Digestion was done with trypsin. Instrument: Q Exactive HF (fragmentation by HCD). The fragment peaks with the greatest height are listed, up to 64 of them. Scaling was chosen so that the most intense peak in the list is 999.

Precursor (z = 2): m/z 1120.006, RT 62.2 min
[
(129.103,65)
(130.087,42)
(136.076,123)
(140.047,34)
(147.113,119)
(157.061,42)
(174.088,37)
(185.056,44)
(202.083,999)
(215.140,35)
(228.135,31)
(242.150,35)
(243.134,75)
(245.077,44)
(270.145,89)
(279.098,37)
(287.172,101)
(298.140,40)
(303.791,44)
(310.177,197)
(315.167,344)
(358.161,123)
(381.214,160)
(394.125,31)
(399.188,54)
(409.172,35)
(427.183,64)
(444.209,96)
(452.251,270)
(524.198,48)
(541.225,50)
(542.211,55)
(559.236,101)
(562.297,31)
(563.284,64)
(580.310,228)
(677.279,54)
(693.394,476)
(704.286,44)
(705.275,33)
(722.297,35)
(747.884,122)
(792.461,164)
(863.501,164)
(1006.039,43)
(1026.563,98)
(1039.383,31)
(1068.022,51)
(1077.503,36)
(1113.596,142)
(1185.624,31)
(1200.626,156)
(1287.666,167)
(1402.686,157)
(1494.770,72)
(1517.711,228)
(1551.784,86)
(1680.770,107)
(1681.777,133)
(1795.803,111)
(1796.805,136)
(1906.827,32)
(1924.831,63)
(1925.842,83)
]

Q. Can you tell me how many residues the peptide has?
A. Residues: 20.

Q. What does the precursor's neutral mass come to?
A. With 1.00728 as the proton mass, (m/z − 1.00728) × 2 = 2237.997 Da.

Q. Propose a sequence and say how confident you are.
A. SNIEDYDDSSSYAVLQAAYK - very high, 99%

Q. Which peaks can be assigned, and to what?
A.
mz,ion
129.103,y1-H2O
130.087,y1-NH3
136.076,immonium Y
147.113,y1
174.088,a2
185.056,b2-NH3
202.083,b2
215.140,internal IE-CO
228.135,internal NI
242.150,internal LQ
243.134,internal IE
245.077,internal ED
279.098,internal DY
287.172,a3
298.140,b3-NH3
310.177,y2
315.167,b3
358.161,internal IED
381.214,y3
394.125,internal DYD
409.172,internal SSYA
427.183,b4-NH3
444.209,b4
452.251,y4
541.225,b5-H2O
542.211,b5-NH3
559.236,b5
563.284,y5-NH3
580.310,y5
693.394,y6
704.286,b6-H2O
705.275,b6-NH3
722.297,b6
792.461,y7
863.501,y8
1026.563,y9
1039.383,b9
1113.596,y10
1200.626,y11
1287.666,y12
1402.686,y13
1517.711,y14
1680.770,y15
1681.777,y15 13C
1795.803,y16
1796.805,y16 13C
1906.827,y17-H2O
1924.831,y17
1925.842,y17 13C

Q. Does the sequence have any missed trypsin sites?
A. There are none.

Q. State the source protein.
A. Major antigen-like (LOC116302485, A0A6P8ILG1, Actinia tenebrosa), residues 2530 to 2549.